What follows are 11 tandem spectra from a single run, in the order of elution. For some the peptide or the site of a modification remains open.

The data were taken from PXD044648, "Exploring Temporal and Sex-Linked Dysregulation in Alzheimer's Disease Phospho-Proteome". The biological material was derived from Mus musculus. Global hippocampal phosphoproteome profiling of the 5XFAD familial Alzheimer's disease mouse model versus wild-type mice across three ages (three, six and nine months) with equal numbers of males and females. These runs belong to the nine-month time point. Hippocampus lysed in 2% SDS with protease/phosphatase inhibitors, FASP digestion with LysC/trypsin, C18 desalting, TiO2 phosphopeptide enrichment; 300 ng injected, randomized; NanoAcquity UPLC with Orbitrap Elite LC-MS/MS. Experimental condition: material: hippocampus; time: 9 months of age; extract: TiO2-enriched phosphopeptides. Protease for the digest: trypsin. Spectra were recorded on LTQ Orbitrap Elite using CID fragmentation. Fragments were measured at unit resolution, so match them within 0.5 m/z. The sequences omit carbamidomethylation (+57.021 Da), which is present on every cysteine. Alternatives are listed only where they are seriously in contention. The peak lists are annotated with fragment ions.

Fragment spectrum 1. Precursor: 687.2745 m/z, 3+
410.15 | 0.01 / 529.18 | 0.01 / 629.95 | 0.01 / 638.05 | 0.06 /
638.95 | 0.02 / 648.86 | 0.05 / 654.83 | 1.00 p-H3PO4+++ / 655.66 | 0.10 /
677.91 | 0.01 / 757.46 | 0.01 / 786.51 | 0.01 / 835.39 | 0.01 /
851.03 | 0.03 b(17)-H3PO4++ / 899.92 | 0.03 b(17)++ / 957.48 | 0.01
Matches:
1. GRAEDEGST[Phospho]EEGGKADEDK (confidence 0.45)
2. GRAEDEGS[Phospho]TEEGGKADEDK (confidence 0.45)
Same sequence; the site is what is uncertain.
From protein: Transcription elongation factor A protein-like 5 (Tceal5, Q8CCT4) | Position in protein: 16-34 | Precursor neutral mass: 2058.802 Da

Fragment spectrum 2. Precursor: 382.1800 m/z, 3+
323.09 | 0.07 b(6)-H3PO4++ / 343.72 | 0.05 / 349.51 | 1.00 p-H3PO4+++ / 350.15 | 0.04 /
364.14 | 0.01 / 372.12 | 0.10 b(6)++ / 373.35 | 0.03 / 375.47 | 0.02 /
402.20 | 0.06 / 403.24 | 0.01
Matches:
1. RSGS[Phospho]FQGAVR (confidence 0.35)
2. RS[Phospho]GSFQGAVR (confidence 0.25)
3. none of these (confidence 0.40)
Same sequence; the site is what is uncertain.
Precursor neutral mass: 1143.518 Da

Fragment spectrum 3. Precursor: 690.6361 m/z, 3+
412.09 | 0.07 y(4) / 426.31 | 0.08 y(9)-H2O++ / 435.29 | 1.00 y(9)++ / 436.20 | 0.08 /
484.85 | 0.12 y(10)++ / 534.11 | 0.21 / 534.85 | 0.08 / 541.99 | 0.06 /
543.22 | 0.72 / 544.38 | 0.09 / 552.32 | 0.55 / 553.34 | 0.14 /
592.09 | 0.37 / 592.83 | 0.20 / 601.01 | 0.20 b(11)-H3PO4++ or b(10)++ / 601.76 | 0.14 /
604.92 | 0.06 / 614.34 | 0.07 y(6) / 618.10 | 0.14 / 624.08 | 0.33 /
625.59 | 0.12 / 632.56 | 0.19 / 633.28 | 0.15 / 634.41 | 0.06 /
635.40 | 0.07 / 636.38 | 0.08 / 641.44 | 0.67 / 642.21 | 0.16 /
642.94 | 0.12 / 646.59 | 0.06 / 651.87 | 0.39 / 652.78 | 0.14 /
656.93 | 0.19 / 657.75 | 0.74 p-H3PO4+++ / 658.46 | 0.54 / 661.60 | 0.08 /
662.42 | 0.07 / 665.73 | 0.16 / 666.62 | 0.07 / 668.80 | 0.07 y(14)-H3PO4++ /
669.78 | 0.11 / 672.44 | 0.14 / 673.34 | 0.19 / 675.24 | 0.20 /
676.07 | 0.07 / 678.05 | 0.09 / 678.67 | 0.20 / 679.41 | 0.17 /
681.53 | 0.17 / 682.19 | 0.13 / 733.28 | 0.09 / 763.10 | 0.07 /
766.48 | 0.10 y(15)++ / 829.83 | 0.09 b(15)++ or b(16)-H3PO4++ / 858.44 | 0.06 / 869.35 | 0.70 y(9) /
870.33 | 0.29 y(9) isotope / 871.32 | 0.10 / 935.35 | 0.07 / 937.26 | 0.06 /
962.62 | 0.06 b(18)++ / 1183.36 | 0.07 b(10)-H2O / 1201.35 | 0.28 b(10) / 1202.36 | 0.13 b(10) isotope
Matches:
1. RSS[Phospho]QPS[Phospho]PTTVPASDSPPAK (confidence 0.35)
2. RS[Phospho]SQPS[Phospho]PTTVPASDSPPAK (confidence 0.35)
3. RSSQPS[Phospho]PT[Phospho]TVPASDSPPAK (confidence 0.10)
4. RS[Phospho]S[Phospho]QPSPTTVPASDSPPAK (confidence 0.05)
Same sequence; the site is what is uncertain.
From protein: MAP7 domain-containing protein 1 (Map7d1, A2AJI0) | Position in protein: 113-131 | Precursor neutral mass: 2068.886 Da

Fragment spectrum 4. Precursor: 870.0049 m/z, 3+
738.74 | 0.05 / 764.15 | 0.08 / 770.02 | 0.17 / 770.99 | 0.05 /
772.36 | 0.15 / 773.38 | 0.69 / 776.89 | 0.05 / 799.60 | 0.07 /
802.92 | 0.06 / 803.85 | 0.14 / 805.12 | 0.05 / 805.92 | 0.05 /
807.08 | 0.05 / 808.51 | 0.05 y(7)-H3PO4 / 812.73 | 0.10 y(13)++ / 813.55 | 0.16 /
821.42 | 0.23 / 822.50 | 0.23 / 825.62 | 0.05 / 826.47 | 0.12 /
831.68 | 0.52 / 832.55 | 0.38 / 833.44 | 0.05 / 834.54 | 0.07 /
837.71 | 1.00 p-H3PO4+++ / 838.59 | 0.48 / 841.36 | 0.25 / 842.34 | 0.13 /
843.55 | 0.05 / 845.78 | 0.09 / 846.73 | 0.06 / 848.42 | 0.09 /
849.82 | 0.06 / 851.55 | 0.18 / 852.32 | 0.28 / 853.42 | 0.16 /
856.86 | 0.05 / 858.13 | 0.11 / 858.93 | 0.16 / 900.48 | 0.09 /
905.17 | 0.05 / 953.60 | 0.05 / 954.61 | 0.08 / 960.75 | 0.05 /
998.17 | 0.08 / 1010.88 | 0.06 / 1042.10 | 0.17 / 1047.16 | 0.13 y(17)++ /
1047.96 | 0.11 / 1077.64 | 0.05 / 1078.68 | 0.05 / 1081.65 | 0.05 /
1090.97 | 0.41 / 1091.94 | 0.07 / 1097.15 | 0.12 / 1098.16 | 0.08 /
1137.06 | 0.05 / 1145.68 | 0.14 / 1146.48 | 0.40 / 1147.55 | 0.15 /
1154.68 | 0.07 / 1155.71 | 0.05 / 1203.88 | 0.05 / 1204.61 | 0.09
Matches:
1. NSVQSGES[Phospho]DSDEEEES[Phospho]REPPIK (confidence 0.15)
2. NSVQS[Phospho]GESDSDEEEES[Phospho]REPPIK (confidence 0.15)
3. NSVQSGES[Phospho]DS[Phospho]DEEEESREPPIK (confidence 0.15)
4. NSVQS[Phospho]GESDS[Phospho]DEEEESREPPIK (confidence 0.15)
5. none of these (confidence 0.40)
Same sequence; the site is what is uncertain.
Precursor neutral mass: 2606.993 Da

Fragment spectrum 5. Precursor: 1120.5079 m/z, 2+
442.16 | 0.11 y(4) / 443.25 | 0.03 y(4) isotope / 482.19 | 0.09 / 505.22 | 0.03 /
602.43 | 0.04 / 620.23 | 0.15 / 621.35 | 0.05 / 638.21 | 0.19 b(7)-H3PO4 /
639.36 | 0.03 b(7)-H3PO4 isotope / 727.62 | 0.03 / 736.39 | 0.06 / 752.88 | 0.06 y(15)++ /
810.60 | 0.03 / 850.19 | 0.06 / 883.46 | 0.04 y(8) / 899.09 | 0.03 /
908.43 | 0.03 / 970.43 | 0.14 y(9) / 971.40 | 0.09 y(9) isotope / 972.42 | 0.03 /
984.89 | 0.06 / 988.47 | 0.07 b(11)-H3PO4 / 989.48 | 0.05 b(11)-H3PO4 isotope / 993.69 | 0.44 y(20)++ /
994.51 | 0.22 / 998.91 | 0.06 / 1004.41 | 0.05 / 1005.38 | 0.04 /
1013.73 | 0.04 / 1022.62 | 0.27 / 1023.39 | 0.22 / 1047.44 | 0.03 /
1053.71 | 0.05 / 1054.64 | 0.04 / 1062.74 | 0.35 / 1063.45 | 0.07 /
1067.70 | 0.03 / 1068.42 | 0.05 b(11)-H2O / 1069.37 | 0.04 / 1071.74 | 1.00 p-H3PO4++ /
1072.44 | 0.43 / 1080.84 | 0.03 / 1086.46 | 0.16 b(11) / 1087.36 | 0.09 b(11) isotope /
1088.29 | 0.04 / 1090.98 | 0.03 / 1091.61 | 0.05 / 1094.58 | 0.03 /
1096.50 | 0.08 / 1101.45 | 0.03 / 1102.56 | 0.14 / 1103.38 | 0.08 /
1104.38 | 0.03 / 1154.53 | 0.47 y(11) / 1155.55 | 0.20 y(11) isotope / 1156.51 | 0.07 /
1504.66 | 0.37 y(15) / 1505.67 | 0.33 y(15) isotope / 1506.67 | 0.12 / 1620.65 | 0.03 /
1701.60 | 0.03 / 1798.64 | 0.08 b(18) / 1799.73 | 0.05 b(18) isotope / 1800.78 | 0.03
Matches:
1. SS[Phospho]PPATDPGPVPSSPSQEPPTK (confidence 0.60)
2. S[Phospho]SPPATDPGPVPSSPSQEPPTK (confidence 0.25)
3. none of these (confidence 0.15)
Same sequence; the site is what is uncertain.
From protein: UBX domain-containing protein 1 (Ubxn1, Q922Y1) | Position in protein: 187-208 | Precursor neutral mass: 2239.001 Da

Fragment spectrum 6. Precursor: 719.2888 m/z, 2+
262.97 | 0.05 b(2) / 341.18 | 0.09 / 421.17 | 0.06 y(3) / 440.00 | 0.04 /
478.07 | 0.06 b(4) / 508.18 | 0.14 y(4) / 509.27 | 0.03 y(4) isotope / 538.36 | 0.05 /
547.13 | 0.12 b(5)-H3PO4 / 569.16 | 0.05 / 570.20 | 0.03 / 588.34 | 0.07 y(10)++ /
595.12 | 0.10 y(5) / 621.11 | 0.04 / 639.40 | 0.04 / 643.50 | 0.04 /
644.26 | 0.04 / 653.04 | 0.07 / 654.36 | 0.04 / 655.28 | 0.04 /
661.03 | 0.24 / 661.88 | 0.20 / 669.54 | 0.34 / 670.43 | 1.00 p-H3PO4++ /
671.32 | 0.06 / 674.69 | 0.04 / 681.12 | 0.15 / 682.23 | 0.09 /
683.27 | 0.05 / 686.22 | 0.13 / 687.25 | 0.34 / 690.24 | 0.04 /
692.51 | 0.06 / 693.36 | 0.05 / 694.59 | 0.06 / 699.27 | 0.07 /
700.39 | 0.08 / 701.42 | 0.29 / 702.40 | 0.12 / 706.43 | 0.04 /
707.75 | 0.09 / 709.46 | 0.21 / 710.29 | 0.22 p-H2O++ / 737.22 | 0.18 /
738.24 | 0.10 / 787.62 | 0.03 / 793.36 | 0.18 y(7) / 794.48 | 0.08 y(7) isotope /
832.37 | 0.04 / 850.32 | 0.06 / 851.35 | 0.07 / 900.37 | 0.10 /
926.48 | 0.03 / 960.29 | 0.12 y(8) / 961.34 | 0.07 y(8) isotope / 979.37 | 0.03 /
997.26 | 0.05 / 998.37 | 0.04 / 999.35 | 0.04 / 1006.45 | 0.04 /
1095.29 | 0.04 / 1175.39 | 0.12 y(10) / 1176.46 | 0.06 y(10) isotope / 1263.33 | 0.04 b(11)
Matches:
1. DM[Oxidation]SQS[Phospho]PTSSFVR (confidence 0.99)
Chemical formula: C55H89N16O25PS | Monoisotopic mass: 1436.5643 Da | Cleavages seen: 7 of 11 | From protein: Dedicator of cytokinesis protein 10 (Dock10, Q8BZN6) | Position in protein: 873-884 | Precursor neutral mass: 1436.563 Da

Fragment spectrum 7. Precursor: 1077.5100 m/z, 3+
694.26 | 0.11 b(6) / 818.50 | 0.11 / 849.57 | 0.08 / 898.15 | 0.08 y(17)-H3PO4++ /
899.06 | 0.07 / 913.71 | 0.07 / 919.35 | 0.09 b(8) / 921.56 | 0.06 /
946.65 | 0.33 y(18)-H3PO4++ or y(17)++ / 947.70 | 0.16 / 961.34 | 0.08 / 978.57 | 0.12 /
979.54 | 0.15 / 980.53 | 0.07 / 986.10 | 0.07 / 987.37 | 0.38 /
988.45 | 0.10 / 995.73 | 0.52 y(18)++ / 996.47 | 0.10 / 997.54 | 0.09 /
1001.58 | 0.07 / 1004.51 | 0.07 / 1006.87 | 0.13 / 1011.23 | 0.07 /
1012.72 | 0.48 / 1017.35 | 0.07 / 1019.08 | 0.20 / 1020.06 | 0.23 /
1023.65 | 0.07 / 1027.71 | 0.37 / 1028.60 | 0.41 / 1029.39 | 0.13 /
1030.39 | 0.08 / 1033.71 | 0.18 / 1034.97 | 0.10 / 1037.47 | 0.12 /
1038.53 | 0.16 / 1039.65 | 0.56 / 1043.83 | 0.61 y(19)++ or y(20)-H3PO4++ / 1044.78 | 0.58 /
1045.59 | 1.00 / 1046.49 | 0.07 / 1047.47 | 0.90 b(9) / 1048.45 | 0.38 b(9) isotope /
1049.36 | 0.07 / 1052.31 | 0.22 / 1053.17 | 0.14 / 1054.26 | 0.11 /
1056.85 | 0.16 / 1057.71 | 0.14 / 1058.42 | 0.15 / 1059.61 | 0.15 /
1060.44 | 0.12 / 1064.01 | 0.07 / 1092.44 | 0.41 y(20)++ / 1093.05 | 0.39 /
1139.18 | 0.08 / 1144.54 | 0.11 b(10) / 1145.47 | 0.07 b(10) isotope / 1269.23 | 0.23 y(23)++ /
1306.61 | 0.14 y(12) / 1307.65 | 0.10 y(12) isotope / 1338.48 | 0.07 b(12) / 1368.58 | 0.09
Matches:
1. GLHEEQPQQPPPPPPQS[Phospho]PEEGTTYIAPTK (confidence 0.85)
2. none of these (confidence 0.15)
Chemical formula: C140H213N36O50P | Monoisotopic mass: 3229.4969 Da | Cleavages seen: 7 of 28 | From protein: Mineralocorticoid receptor (Nr3c2, Q8VII8) | Position in protein: 681-709 | Precursor neutral mass: 3229.508 Da

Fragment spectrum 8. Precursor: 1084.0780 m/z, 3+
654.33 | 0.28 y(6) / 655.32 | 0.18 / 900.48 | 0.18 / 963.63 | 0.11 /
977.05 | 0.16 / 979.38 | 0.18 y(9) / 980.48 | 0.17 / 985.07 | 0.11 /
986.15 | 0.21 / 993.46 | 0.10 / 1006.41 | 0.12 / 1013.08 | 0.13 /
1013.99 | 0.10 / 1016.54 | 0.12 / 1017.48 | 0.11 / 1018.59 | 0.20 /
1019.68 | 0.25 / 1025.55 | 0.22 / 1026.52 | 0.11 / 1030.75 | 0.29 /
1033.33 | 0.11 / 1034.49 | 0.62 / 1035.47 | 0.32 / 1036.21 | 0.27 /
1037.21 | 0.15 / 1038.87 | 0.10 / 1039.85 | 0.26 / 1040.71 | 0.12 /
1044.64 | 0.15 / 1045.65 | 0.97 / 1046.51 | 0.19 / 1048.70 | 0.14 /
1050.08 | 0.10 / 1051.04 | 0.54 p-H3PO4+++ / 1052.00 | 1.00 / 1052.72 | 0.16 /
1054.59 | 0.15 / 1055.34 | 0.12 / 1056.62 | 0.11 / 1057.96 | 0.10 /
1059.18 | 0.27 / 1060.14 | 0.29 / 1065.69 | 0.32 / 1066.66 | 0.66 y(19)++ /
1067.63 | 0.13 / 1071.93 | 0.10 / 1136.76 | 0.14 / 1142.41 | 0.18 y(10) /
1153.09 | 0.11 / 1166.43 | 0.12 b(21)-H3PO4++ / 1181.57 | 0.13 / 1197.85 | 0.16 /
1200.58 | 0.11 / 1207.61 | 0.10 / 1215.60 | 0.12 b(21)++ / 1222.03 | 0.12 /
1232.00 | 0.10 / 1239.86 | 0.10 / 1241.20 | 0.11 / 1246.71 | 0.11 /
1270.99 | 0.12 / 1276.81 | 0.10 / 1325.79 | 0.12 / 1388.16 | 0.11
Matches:
1. S[Phospho]MESDPEDFSDETNTETLYGTS[Phospho]PPSTPR (confidence 0.30)
2. SMESDPEDFS[Phospho]DETNTETLYGTS[Phospho]PPSTPR (confidence 0.20)
3. SMES[Phospho]DPEDFSDETNTETLYGTS[Phospho]PPSTPR (confidence 0.15)
4. SMESDPEDFSDET[Phospho]NTETLYGTS[Phospho]PPSTPR (confidence 0.05)
5. none of these (confidence 0.30)
Same sequence; the site is what is uncertain.
Precursor neutral mass: 3249.212 Da

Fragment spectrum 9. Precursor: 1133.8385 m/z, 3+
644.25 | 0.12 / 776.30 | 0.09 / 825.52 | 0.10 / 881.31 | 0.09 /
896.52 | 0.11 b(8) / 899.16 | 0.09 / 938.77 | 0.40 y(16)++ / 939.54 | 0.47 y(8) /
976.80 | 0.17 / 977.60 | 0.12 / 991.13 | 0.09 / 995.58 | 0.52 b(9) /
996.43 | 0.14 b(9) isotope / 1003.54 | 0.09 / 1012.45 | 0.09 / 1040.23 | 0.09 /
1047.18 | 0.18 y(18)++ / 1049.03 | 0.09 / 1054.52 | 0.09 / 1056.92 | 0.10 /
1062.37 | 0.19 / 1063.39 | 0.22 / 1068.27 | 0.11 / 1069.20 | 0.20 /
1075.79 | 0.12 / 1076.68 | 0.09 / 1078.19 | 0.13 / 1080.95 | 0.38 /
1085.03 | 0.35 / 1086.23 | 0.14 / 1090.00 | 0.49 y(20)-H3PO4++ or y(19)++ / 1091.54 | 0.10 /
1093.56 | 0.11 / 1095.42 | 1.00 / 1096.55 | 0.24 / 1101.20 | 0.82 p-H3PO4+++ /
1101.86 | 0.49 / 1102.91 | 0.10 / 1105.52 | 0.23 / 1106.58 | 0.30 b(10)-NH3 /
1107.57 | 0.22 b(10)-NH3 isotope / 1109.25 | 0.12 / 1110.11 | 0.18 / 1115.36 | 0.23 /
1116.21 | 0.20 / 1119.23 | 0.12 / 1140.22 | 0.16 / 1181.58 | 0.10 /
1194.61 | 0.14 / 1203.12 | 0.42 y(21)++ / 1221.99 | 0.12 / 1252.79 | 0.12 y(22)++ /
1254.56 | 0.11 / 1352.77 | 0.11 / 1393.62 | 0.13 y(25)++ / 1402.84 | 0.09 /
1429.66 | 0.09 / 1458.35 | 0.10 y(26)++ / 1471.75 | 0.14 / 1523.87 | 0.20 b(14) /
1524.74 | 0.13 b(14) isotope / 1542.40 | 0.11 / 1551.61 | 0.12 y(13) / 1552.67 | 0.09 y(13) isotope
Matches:
1. ELLEEGPQVQPSSEPEVS[Phospho]STQEDLFDQSSK (confidence 0.35)
2. ELLEEGPQVQPSSEPEVSS[Phospho]TQEDLFDQSSK (confidence 0.20)
3. ELLEEGPQVQPSSEPEVSST[Phospho]QEDLFDQSSK (confidence 0.20)
4. ELLEEGPQVQPSSEPEVSSTQEDLFDQS[Phospho]SK (confidence 0.05)
5. none of these (confidence 0.20)
Same sequence; the site is what is uncertain.
Precursor neutral mass: 3398.494 Da

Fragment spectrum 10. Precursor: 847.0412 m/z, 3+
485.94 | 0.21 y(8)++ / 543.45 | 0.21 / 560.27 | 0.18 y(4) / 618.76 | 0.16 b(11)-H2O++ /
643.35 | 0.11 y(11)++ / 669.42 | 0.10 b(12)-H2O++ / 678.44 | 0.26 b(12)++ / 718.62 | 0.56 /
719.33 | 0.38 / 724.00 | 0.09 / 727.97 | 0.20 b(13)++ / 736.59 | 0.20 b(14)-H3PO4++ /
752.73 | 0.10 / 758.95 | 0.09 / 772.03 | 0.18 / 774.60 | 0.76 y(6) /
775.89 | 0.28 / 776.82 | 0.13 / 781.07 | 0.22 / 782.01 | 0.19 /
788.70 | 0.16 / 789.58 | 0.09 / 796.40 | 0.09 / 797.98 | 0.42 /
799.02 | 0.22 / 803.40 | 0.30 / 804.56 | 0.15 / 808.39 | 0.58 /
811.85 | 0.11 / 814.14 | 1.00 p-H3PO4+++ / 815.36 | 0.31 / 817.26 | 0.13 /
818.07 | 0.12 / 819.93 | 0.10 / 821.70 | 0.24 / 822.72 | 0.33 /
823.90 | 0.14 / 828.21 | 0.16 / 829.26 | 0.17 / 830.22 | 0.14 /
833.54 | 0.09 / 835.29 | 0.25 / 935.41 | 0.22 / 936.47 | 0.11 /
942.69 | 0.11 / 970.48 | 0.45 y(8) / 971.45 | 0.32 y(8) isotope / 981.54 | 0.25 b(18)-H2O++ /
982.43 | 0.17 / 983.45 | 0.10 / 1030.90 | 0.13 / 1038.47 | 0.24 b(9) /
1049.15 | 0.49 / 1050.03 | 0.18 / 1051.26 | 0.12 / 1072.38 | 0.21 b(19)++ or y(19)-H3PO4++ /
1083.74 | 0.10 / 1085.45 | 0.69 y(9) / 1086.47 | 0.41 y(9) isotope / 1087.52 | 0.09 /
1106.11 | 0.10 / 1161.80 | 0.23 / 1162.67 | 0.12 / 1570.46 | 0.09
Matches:
1. SLPEES[Phospho]GEETDTVDPVTLYSYK (confidence 0.40)
2. S[Phospho]LPEESGEETDTVDPVTLYSYK (confidence 0.40)
3. SLPEESGEET[Phospho]DTVDPVTLYSYK (confidence 0.10)
4. none of these (confidence 0.10)
Same sequence; the site is what is uncertain.
From protein: Inter-alpha-trypsin inhibitor heavy chain H2 (Itih2, Q61703) | Position in protein: 55-76 | Precursor neutral mass: 2538.102 Da

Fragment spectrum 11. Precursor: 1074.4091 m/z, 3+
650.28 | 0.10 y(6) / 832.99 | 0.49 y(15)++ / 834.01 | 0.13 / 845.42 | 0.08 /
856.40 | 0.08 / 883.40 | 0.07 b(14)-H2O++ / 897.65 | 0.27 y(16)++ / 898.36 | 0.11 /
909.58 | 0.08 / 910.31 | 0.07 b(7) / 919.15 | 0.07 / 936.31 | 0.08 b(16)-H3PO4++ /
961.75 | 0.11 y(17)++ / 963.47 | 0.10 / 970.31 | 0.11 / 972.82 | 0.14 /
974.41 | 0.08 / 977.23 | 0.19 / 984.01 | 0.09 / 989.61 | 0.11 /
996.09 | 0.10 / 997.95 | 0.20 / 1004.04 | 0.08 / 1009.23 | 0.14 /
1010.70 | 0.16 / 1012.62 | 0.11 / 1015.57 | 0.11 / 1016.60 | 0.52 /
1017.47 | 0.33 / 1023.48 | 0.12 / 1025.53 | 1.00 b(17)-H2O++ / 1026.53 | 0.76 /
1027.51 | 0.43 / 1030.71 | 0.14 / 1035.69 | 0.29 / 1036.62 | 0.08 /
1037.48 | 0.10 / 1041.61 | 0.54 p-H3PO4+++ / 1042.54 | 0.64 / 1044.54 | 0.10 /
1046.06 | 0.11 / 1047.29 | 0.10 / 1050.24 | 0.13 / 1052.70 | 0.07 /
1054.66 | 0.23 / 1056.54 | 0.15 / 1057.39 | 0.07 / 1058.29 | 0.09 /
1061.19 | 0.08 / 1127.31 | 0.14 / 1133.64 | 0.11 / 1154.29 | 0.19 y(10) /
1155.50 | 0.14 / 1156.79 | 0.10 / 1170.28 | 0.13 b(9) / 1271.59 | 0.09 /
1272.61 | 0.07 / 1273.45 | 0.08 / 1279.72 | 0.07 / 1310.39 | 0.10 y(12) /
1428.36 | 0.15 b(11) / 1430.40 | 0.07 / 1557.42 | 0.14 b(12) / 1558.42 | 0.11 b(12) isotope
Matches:
1. TS[Phospho]ESS[Phospho]EEFLEEEPEQGVIDFEDESGDK (confidence 0.25)
2. TSES[Phospho]S[Phospho]EEFLEEEPEQGVIDFEDESGDK (confidence 0.25)
3. TS[Phospho]ES[Phospho]SEEFLEEEPEQGVIDFEDESGDK (confidence 0.20)
4. T[Phospho]SESS[Phospho]EEFLEEEPEQGVIDFEDESGDK (confidence 0.05)
5. none of these (confidence 0.25)
Same sequence; the site is what is uncertain.
Precursor neutral mass: 3220.205 Da